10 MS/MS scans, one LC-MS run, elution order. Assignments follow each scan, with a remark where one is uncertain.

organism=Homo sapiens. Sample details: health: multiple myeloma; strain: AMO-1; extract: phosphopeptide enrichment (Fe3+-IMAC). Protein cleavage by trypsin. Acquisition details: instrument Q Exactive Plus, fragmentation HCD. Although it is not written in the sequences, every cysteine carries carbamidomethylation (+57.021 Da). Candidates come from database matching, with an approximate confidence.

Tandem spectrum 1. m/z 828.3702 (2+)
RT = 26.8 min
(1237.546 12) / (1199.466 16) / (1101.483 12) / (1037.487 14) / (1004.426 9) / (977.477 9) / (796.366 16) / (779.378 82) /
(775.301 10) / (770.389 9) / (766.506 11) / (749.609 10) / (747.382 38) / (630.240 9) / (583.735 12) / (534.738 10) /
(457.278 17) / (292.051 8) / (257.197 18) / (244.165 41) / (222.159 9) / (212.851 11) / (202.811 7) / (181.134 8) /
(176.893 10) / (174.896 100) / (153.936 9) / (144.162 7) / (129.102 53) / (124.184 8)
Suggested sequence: KKAEPSEVDM[+15.9949]NS[+79.9663]PK - 65% / KKAEPS[+79.9663]EVDM[+15.9949]NSPK - 25%
Precursor neutral mass: 1654.726 Da
Ion assignments, assuming the first:
(1237.546 12) "none" / (1199.466 16) "y10" / (1101.483 12) "y10-H3PO4" / (1037.487 14) "none" / (1004.426 9) "y9-H3PO4" / (977.477 9) "none" / (796.366 16) "prec-CH4SO 2+" / (779.378 82) "prec-H3PO4 2+" /
(775.301 10) "none" / (770.389 9) "none" / (766.506 11) "none" / (749.609 10) "none" / (747.382 38) "none" / (630.240 9) "none" / (583.735 12) "none" / (534.738 10) "none" /
(457.278 17) "b4" / (292.051 8) "none" / (257.197 18) "b2" / (244.165 41) "y2" / (222.159 9) "none" / (212.851 11) "none" / (202.811 7) "none" / (181.134 8) "none" /
(176.893 10) "none" / (174.896 100) "none" / (153.936 9) "none" / (144.162 7) "none" / (129.102 53) "y1-H2O" / (124.184 8) "none"

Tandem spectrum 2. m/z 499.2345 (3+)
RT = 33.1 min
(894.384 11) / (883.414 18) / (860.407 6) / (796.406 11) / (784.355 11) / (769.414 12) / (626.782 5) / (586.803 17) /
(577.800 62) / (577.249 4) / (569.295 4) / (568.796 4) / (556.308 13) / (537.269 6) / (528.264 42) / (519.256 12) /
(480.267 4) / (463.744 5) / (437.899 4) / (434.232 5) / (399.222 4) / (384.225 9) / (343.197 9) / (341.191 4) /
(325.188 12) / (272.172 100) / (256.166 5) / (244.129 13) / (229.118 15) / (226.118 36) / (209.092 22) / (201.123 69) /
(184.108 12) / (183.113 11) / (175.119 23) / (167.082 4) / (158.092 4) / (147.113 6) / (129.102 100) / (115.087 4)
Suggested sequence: DKVEENSVRS[+79.9663]PR - 95%
Modified residues: phosphorylation on S10 | Precursor neutral mass: 1494.682 Da | Order not fixed by the main ion series: D1-K2, E4-S10
Ion assignments:
(894.384 11) "none" / (883.414 18) "b8-H2O" / (860.407 6) "none" / (796.406 11) "none" / (784.355 11) "b7-H2O" / (769.414 12) "none" / (626.782 5) "y10 2+" / (586.803 17) "none" /
(577.800 62) "y10-H3PO4 2+" / (577.249 4) "y9 2+" / (569.295 4) "none" / (568.796 4) "none" / (556.308 13) "none" / (537.269 6) "none" / (528.264 42) "y9-H3PO4 2+" / (519.256 12) "none" /
(480.267 4) "none" / (463.744 5) "y8-H3PO4 2+" / (437.899 4) "none" / (434.232 5) "none" / (399.222 4) "y7-H3PO4 2+" / (384.225 9) "none" / (343.197 9) "b3" / (341.191 4) "y3-H3PO4" /
(325.188 12) "b3-H2O" / (272.172 100) "y2" / (256.166 5) "none" / (244.129 13) "b2" / (229.118 15) "int. VE" / (226.118 36) "b2-H2O" / (209.092 22) "none" / (201.123 69) "int. VE-CO" /
(184.108 12) "none" / (183.113 11) "none" / (175.119 23) "y1" / (167.082 4) "none" / (158.092 4) "y1-NH3" / (147.113 6) "none" / (129.102 100) "none" / (115.087 4) "none"

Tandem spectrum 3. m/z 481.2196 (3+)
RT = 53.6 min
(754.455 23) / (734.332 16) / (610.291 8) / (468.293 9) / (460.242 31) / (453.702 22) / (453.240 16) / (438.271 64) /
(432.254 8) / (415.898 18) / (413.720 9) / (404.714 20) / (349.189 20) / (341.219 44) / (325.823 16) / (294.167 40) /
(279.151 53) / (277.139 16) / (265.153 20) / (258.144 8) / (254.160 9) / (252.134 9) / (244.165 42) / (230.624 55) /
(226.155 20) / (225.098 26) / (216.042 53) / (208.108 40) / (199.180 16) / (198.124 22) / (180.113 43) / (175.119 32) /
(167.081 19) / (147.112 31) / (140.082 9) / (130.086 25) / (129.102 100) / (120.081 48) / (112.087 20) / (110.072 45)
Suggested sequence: SHNSALY[+79.9663]SQVQK - 65% / SHNSALYS[+79.9663]QVQK - 20%
Precursor neutral mass: 1440.637 Da
Ion assignments, assuming the first:
(754.455 23) "none" / (734.332 16) "none" / (610.291 8) "b6" / (468.293 9) "none" / (460.242 31) "none" / (453.702 22) "none" / (453.240 16) "none" / (438.271 64) "none" /
(432.254 8) "none" / (415.898 18) "none" / (413.720 9) "none" / (404.714 20) "none" / (349.189 20) "none" / (341.219 44) "none" / (325.823 16) "none" / (294.167 40) "none" /
(279.151 53) "none" / (277.139 16) "none" / (265.153 20) "none" / (258.144 8) "y2-NH3" / (254.160 9) "none" / (252.134 9) "none" / (244.165 42) "none" / (230.624 55) "none" /
(226.155 20) "none" / (225.098 26) "b2" / (216.042 53) "immonium Y(ph)" / (208.108 40) "none" / (199.180 16) "none" / (198.124 22) "none" / (180.113 43) "none" / (175.119 32) "none" /
(167.081 19) "none" / (147.112 31) "y1" / (140.082 9) "none" / (130.086 25) "y1-NH3" / (129.102 100) "y1-H2O" / (120.081 48) "none" / (112.087 20) "none" / (110.072 45) "immonium H"

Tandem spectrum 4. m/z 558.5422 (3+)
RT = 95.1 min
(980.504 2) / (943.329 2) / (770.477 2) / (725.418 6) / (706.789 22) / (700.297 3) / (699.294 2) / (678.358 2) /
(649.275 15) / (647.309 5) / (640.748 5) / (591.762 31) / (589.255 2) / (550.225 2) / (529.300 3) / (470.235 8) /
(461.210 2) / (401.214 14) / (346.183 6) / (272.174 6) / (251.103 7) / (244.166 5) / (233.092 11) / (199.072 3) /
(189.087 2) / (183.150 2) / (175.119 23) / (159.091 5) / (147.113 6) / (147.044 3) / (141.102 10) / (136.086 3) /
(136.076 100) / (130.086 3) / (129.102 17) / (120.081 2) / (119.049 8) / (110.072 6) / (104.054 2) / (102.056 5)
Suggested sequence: YDDYRDYDS[+79.9663]PER - 99%
Modified residues: phosphorylation on S9 | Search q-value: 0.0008 | Precursor neutral mass: 1672.605 Da | Order not fixed by the main ion series: Y1-D3, Y4-S9, P10-E11
Ion assignments:
(980.504 2) "none" / (943.329 2) "y7-H2O" / (770.477 2) "none" / (725.418 6) "none" / (706.789 22) "y11-H3PO4 2+" / (700.297 3) "none" / (699.294 2) "none" / (678.358 2) "none" /
(649.275 15) "y10-H3PO4 2+" / (647.309 5) "none" / (640.748 5) "y9 2+" / (591.762 31) "y9-H3PO4 2+" / (589.255 2) "none" / (550.225 2) "int. DDYR" / (529.300 3) "none" / (470.235 8) "y4-H3PO4" /
(461.210 2) "none" / (401.214 14) "y3" / (346.183 6) "none" / (272.174 6) "none" / (251.103 7) "a2" / (244.166 5) "none" / (233.092 11) "none" / (199.072 3) "none" /
(189.087 2) "none" / (183.150 2) "none" / (175.119 23) "y1" / (159.091 5) "none" / (147.113 6) "none" / (147.044 3) "none" / (141.102 10) "none" / (136.086 3) "none" /
(136.076 100) "immonium Y" / (130.086 3) "none" / (129.102 17) "none" / (120.081 2) "none" / (119.049 8) "none" / (110.072 6) "none" / (104.054 2) "none" / (102.056 5) "immonium E"

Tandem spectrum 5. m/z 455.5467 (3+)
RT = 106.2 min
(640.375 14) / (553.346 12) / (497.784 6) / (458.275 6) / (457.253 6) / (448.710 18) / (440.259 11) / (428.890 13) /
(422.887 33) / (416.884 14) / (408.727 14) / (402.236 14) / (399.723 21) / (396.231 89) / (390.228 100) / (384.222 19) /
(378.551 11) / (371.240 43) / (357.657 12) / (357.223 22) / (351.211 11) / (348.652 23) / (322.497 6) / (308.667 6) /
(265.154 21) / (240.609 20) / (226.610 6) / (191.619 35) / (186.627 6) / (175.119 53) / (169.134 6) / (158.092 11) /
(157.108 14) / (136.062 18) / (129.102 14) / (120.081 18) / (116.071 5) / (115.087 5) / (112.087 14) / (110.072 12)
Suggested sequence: RRS[+79.9663]FSIS[+79.9663]PVR - 95%
Modified residues: phosphorylation on S3 and phosphorylation on S7 | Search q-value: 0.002 | Precursor neutral mass: 1363.618 Da | Order not fixed by the main ion series: F4-S5, I6-S7, P8-V9
Ion assignments:
(640.375 14) "y6-H3PO4" / (553.346 12) "y5-H3PO4" / (497.784 6) "none" / (458.275 6) "none" / (457.253 6) "none" / (448.710 18) "b7-H3PO4 2+" / (440.259 11) "y4-H3PO4" / (428.890 13) "none" /
(422.887 33) "prec-H3PO4 3+" / (416.884 14) "none" / (408.727 14) "none" / (402.236 14) "none" / (399.723 21) "none" / (396.231 89) "none" / (390.228 100) "none" / (384.222 19) "none" /
(378.551 11) "none" / (371.240 43) "y3" / (357.657 12) "b5 2+" / (357.223 22) "none" / (351.211 11) "none" / (348.652 23) "b5-H2O 2+" / (322.497 6) "none" / (308.667 6) "b5-H3PO4 2+" /
(265.154 21) "b4-H3PO4 2+" / (240.609 20) "b3 2+" / (226.610 6) "none" / (191.619 35) "b3-H3PO4 2+" / (186.627 6) "none" / (175.119 53) "y1" / (169.134 6) "none" / (158.092 11) "y1-NH3" /
(157.108 14) "b2 2+" / (136.062 18) "none" / (129.102 14) "none" / (120.081 18) "immonium F" / (116.071 5) "none" / (115.087 5) "none" / (112.087 14) "immonium R-NH3" / (110.072 12) "none"

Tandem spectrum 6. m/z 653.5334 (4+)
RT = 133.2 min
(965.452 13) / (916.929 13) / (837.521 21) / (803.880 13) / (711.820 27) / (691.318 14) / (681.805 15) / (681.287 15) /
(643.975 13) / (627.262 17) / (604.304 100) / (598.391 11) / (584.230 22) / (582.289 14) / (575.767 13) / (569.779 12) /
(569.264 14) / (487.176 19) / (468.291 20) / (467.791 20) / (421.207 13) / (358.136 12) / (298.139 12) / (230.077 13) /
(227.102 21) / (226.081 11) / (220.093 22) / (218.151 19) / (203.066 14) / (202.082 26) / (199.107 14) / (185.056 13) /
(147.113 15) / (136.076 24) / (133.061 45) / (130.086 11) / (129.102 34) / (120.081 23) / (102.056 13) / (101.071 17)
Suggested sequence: NDQEPPPEALDFS[+79.9663]DDEKEKEAK - 90%
Modified residues: phosphorylation on S13 | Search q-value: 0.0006 | Precursor neutral mass: 2610.104 Da | Order not fixed by the main ion series: N1-D2, P7-E20
Ion assignments:
(965.452 13) "y17-H3PO4 2+" / (916.929 13) "y16-H3PO4 2+" / (837.521 21) "none" / (803.880 13) "y14-H3PO4 2+" / (711.820 27) "y12-H3PO4 2+" / (691.318 14) "none" / (681.805 15) "none" / (681.287 15) "b6" /
(643.975 13) "none" / (627.262 17) "none" / (604.304 100) "none" / (598.391 11) "none" / (584.230 22) "b5" / (582.289 14) "none" / (575.767 13) "none" / (569.779 12) "none" /
(569.264 14) "none" / (487.176 19) "b4" / (468.291 20) "none" / (467.791 20) "none" / (421.207 13) "int. EPPP" / (358.136 12) "b3" / (298.139 12) "int. PEA" / (230.077 13) "b2" /
(227.102 21) "none" / (226.081 11) "none" / (220.093 22) "none" / (218.151 19) "y2" / (203.066 14) "none" / (202.082 26) "a2" / (199.107 14) "none" / (185.056 13) "none" /
(147.113 15) "y1" / (136.076 24) "none" / (133.061 45) "none" / (130.086 11) "y1-NH3" / (129.102 34) "y1-H2O" / (120.081 23) "immonium F" / (102.056 13) "immonium E" / (101.071 17) "immonium Q"

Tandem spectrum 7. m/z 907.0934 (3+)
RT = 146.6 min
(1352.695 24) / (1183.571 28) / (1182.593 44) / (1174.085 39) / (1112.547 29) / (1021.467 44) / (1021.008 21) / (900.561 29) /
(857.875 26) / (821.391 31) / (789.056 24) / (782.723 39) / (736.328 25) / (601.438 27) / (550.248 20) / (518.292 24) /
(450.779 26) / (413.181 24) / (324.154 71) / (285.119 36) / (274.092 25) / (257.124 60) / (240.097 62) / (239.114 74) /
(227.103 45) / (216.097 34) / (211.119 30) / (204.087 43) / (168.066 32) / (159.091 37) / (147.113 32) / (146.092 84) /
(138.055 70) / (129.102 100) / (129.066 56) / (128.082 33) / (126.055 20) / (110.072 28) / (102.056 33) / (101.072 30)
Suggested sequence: QQPPEPEWIGDGEST[+79.9663]SPSDKVVKK selected as M+1 - 90%
Modified residues: phosphorylation on T15 | Precursor neutral mass: 2718.258 Da (M+1 peak) | Order not fixed by the main ion series: P3-P6, E7-S16, P17-D19, K20-K23
Ion assignments:
(1352.695 24) "none" / (1183.571 28) "none" / (1182.593 44) "y22-H3PO4 2+" / (1174.085 39) "none" / (1112.547 29) "none" / (1021.467 44) "y18 2+" / (1021.008 21) "y19-H3PO4 2+" / (900.561 29) "y8" /
(857.875 26) "none" / (821.391 31) "y22 3+" / (789.056 24) "none" / (782.723 39) "none" / (736.328 25) "int. PPEPEW" / (601.438 27) "y5" / (550.248 20) "int. PPEPE" / (518.292 24) "none" /
(450.779 26) "y8 2+" / (413.181 24) "int. PEW" / (324.154 71) "int. PPE" / (285.119 36) "none" / (274.092 25) "none" / (257.124 60) "b2" / (240.097 62) "b2-NH3" / (239.114 74) "b2-H2O" /
(227.103 45) "none" / (216.097 34) "none" / (211.119 30) "none" / (204.087 43) "none" / (168.066 32) "none" / (159.091 37) "immonium W" / (147.113 32) "y1" / (146.092 84) "none" /
(138.055 70) "none" / (129.102 100) "y1-H2O" / (129.066 56) "none" / (128.082 33) "none" / (126.055 20) "none" / (110.072 28) "none" / (102.056 33) "immonium E" / (101.072 30) "a1"

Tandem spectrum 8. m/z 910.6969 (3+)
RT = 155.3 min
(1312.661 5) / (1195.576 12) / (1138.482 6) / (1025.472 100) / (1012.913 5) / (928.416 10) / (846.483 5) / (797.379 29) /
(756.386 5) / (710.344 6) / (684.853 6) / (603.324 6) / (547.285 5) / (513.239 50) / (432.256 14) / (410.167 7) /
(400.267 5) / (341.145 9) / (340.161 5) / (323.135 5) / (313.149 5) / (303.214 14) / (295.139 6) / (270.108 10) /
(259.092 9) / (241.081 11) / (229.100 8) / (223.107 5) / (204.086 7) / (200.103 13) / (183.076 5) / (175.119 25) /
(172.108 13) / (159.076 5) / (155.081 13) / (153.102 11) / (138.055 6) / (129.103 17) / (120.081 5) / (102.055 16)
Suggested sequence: QASASYDS[+79.9663]EEEEEGLPMSYDEKR - 80% / QASAS[+79.9663]YDSEEEEEGLPMSYDEKR - 10% / QASASY[+79.9663]DSEEEEEGLPMSYDEKR - 5%
Precursor neutral mass: 2729.069 Da
Ion assignments, assuming the first:
(1312.661 5) "none" / (1195.576 12) "y10" / (1138.482 6) "none" / (1025.472 100) "y8" / (1012.913 5) "y17-H3PO4 2+" / (928.416 10) "y7" / (846.483 5) "none" / (797.379 29) "y6" /
(756.386 5) "none" / (710.344 6) "y5" / (684.853 6) "none" / (603.324 6) "none" / (547.285 5) "y4" / (513.239 50) "y8 2+" / (432.256 14) "y3" / (410.167 7) "none" /
(400.267 5) "none" / (341.145 9) "b4-NH3" / (340.161 5) "b4-H2O" / (323.135 5) "none" / (313.149 5) "none" / (303.214 14) "y2" / (295.139 6) "none" / (270.108 10) "b3-NH3" /
(259.092 9) "int. EE" / (241.081 11) "int. EE-H2O" / (229.100 8) "int. PM" / (223.107 5) "none" / (204.086 7) "none" / (200.103 13) "b2" / (183.076 5) "b2-NH3" / (175.119 25) "y1" /
(172.108 13) "a2" / (159.076 5) "int. AS" / (155.081 13) "none" / (153.102 11) "none" / (138.055 6) "none" / (129.103 17) "none" / (120.081 5) "none" / (102.055 16) "immonium E"

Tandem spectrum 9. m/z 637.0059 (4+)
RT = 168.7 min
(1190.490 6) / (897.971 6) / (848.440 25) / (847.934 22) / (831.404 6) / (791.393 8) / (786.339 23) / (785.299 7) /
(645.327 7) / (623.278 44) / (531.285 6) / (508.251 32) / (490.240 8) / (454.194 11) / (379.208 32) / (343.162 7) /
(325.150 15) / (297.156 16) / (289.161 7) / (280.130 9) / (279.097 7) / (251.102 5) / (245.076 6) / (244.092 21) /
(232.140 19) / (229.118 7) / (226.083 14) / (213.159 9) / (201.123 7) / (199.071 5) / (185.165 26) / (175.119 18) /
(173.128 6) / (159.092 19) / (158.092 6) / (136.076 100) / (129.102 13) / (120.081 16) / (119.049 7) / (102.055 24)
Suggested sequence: ENVEYIEREES[+79.9663]DGEYDEFGR - 80% / ENVEY[+79.9663]IEREESDGEYDEFGR - 10%
Precursor neutral mass: 2543.994 Da
Ion assignments, assuming the first:
(1190.490 6) "none" / (897.971 6) "none" / (848.440 25) "none" / (847.934 22) "none" / (831.404 6) "none" / (791.393 8) "none" / (786.339 23) "y6" / (785.299 7) "none" /
(645.327 7) "none" / (623.278 44) "y5" / (531.285 6) "none" / (508.251 32) "y4" / (490.240 8) "y4-H2O" / (454.194 11) "b4-H2O" / (379.208 32) "y3" / (343.162 7) "b3" /
(325.150 15) "b3-H2O" / (297.156 16) "none" / (289.161 7) "none" / (280.130 9) "none" / (279.097 7) "int. YD" / (251.102 5) "int. YD-CO" / (245.076 6) "int. DE" / (244.092 21) "b2" /
(232.140 19) "y2" / (229.118 7) "int. VE" / (226.083 14) "b2-H2O" / (213.159 9) "none" / (201.123 7) "int. VE-CO" / (199.071 5) "none" / (185.165 26) "none" / (175.119 18) "y1" /
(173.128 6) "none" / (159.092 19) "none" / (158.092 6) "y1-NH3" / (136.076 100) "immonium Y" / (129.102 13) "none" / (120.081 16) "immonium F" / (119.049 7) "none" / (102.055 24) "a1"

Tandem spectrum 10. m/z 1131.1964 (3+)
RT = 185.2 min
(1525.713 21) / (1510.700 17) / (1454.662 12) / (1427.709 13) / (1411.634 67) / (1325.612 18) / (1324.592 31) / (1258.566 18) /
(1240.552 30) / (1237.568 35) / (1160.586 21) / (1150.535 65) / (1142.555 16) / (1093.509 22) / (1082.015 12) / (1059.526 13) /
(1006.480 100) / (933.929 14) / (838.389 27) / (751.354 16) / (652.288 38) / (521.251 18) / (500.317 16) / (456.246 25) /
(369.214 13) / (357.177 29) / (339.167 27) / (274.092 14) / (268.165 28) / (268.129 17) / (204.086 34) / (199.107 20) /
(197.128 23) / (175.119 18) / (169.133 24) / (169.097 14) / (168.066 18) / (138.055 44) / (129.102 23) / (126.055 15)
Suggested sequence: KLS[+79.9663]TTGSSDSITPVAPTSAVSSSGSPASVMTNMR - 20% / KLSTTGS[+79.9663]SDSITPVAPTSAVSSSGSPASVMTNMR - 20% / KLSTTGSS[+79.9663]DSITPVAPTSAVSSSGSPASVMTNMR - 15% / KLSTTGSSDS[+79.9663]ITPVAPTSAVSSSGSPASVMTNMR - 10% / something else - 35%
Precursor neutral mass: 3390.567 Da
Ion assignments, assuming the first:
(1525.713 21) "b15" / (1510.700 17) "y15" / (1454.662 12) "b14" / (1427.709 13) "none" / (1411.634 67) "y14" / (1325.612 18) "none" / (1324.592 31) "y13" / (1258.566 18) "b12" /
(1240.552 30) "b12-H2O" / (1237.568 35) "y12" / (1160.586 21) "b12-H3PO4" / (1150.535 65) "y11" / (1142.555 16) "none" / (1093.509 22) "y10" / (1082.015 12) "none" / (1059.526 13) "b11-H3PO4" /
(1006.480 100) "y9" / (933.929 14) "y19 2+" / (838.389 27) "y7" / (751.354 16) "y6" / (652.288 38) "y5" / (521.251 18) "y4" / (500.317 16) "none" / (456.246 25) "int. PTSAV" /
(369.214 13) "int. TPVA" / (357.177 29) "int. APTS" / (339.167 27) "none" / (274.092 14) "none" / (268.165 28) "int. PVA" / (268.129 17) "none" / (204.086 34) "none" / (199.107 20) "int. TP" /
(197.128 23) "int. PV" / (175.119 18) "y1" / (169.133 24) "int. PV-CO" / (169.097 14) "int. AP" / (168.066 18) "none" / (138.055 44) "none" / (129.102 23) "none" / (126.055 15) "none"